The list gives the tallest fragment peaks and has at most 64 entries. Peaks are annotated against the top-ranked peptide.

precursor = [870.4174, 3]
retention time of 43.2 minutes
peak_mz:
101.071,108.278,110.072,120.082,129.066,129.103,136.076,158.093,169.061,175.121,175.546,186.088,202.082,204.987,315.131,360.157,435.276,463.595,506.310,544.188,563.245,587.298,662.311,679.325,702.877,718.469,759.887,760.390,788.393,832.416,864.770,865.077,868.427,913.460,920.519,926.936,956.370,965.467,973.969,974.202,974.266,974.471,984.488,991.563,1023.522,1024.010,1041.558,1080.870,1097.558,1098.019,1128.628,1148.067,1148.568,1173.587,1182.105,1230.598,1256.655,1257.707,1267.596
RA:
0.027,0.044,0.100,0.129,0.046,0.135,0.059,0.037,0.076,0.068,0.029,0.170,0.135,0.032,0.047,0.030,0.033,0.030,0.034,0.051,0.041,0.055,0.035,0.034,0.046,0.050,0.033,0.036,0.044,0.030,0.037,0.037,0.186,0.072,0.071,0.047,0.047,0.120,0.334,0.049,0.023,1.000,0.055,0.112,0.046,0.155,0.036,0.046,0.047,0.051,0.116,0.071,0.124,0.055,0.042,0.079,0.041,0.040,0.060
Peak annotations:
ion	m/z
y17++	974.471
y15++	868.427
b2	186.088
y18++	1024.010
Imm-F	120.082
y20++ iso1	1148.568
y17-H2O++	965.467
y10	1128.628
y9	991.563
Imm-H	110.072
b2-NH3	169.061
y8	920.519
y20++	1148.067
y1	175.121
y22-H2O++	1267.596
y6	718.469
b3	315.131
y19++	1097.558
y12++	702.877
b5	563.245
a2	158.093
y13++	760.390
b6	662.311
y4	506.310
y3	435.276
Imm-Q	101.071
Putative peptide: GQETFVPDSEDFQ(deam)HASDLVAFIR (strong, 95%)
Modified residues: deamidation on Q13
Calculated monoisotopic mass: 2608.2082 Da
Error: +8.5 ppm
Explained intensity: 61%
Backbone bonds with an ion: 15 of 22
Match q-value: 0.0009

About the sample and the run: Sample conditions: material: cells; genotype: wild type; treatment: electron donor: methanol; dose: 20 mM; medium: sulfate basal medium with cobalt and vitamin B12; time: mid-exponential phase. The sample was digested using trypsin. Recorded with HCD fragmentation (instrument: Orbitrap Exploris 480).